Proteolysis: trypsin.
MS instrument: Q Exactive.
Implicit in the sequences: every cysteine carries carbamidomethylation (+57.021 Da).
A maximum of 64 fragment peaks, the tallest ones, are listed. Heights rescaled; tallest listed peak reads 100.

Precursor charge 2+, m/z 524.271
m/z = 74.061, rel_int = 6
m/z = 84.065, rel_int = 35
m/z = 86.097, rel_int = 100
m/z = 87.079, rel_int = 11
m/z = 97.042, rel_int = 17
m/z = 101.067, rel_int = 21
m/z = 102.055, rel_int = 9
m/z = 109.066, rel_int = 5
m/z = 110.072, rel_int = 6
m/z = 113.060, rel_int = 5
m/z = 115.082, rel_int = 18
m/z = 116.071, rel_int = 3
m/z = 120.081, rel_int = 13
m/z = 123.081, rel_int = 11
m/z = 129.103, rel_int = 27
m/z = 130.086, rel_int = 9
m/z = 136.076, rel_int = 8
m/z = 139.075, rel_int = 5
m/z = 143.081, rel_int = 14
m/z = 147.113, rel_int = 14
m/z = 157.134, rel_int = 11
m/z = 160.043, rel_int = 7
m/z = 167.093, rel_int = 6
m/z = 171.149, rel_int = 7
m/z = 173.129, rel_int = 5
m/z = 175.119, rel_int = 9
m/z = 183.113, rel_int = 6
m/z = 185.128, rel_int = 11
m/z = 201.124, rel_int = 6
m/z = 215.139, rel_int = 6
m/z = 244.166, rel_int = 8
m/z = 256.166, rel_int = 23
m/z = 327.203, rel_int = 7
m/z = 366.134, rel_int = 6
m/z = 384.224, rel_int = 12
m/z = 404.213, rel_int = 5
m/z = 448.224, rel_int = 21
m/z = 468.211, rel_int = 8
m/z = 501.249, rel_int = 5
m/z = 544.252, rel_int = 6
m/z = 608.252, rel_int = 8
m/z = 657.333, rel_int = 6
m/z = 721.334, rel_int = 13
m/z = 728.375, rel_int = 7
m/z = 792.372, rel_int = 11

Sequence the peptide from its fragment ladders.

The 2+ precursor ion, m/z 524.271, has neutral mass 1046.527 Da.

y ions: C-terminus first, starting mass water plus a proton (19.018):
y1 147.113: +128.095 = K
y? 448.224: +301.111 = tentatively D + W, order unknown
y? 608.252: +160.028 = C(+57.02)
y? 721.334: +113.082 = L/I
y? 792.372: +71.038 = A
Taking the last y ion from MH+ leaves 255.16 = tentatively R + V, order unknown

Reading from the N-terminal end, the b series starts at a proton (1.007):
b2 143.081: +142.074 = possibly A + A
b3 256.166: +113.085 = L/I
b4 327.203: +71.037 = A

The steps fix [142.074 Da]LALC[301.111 Da]K, where a mass stands for residues that they leave open. Each L may be isoleucine.

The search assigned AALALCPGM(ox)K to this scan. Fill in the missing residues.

- AA: calculated 142.074, observed 142.074
- PGM(ox): calculated 301.110, observed 301.111
Total: 1046.525 Da calculated, 1046.527 Da from the precursor.

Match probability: 95%
Annotated peaks: Imm-L/I 86.10 | y(1)-H2O 129.10 | y(1)-NH3 130.09 | b(2) 143.08 | y(1) 147.11 | b(3) 256.17 | b(4) 327.20 | y(4)-CH4SO 384.22 | y(4) 448.22 | y(5)-CH4SO 544.25 | y(5) 608.25 | y(6) 721.33 | y(7)-CH4SO 728.38 | y(7) 792.37